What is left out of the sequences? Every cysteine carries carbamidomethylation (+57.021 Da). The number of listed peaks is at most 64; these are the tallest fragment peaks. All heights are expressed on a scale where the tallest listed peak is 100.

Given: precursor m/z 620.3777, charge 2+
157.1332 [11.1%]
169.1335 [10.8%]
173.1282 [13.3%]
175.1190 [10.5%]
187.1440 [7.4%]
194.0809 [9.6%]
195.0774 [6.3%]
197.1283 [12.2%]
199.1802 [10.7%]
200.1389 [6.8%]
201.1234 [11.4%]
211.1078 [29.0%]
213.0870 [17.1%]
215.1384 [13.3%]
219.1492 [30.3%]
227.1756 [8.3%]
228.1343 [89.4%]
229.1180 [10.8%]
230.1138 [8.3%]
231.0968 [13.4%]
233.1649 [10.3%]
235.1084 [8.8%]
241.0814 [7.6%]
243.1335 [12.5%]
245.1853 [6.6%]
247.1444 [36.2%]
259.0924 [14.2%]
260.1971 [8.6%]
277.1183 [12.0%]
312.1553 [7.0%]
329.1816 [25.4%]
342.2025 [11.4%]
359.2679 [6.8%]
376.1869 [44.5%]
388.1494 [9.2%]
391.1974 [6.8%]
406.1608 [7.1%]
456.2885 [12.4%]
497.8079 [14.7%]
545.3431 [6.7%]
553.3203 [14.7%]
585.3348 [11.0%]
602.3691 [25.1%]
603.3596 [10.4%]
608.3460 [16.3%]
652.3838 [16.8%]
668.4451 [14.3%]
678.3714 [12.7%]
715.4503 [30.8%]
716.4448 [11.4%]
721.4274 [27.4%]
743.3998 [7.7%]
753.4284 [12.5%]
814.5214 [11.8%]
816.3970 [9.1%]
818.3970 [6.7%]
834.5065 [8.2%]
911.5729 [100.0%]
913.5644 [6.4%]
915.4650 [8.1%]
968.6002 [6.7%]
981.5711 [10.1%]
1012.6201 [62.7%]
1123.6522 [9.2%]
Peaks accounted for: 260.1971 [y2+], 359.2679 [y3+], 545.3431 [y4+], 602.3691 [y5+], 715.4503 [y6+], 814.5214 [y7+], 911.5729 [y8+], 456.2885 [y8++], 1012.6201 [y9+], 228.1343 [b2+], 329.1816 [b3+], 585.3348 [y5-NH3+], 497.8079 [y9-H2O++], 1123.6522 [y10-NH3+], 211.1078 [b2-NH3+], 312.1553 [b3-NH3+], 200.1389 [a2+], 169.1335 [int PV-CO], 197.1283 [int PV], 230.1138 [int QT], 652.3838 [int PVLGWV]
Possible peptides:
1. VQTPVLGWVIK [confident]
Modified residues: none | Mass error: +1.7 ppm | Explained intensity: 48% | Cleavages seen: 8 of 10 | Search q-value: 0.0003 | Protein match: Reverse gyrase 2 (rgy2, O67226) | Residues: 798-808 | Taxon: Aquifex aeolicus | Observed mass: 1238.741 Da | Residues whose order the peaks leave open: V1-Q2, I10-K11

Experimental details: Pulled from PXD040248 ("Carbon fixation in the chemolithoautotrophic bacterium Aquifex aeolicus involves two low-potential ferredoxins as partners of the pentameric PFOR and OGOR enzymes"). Sampled organism(s): Aquifex aeolicus. Experimental condition: strain: VF5; material: cells; medium: SME mineral medium with H2/CO2 and thiosulfate; time: late exponential phase; extract: soluble fraction. Protease: trypsin. Tandem mass spectra were obtained on Q Exactive by means of HCD fragmentation.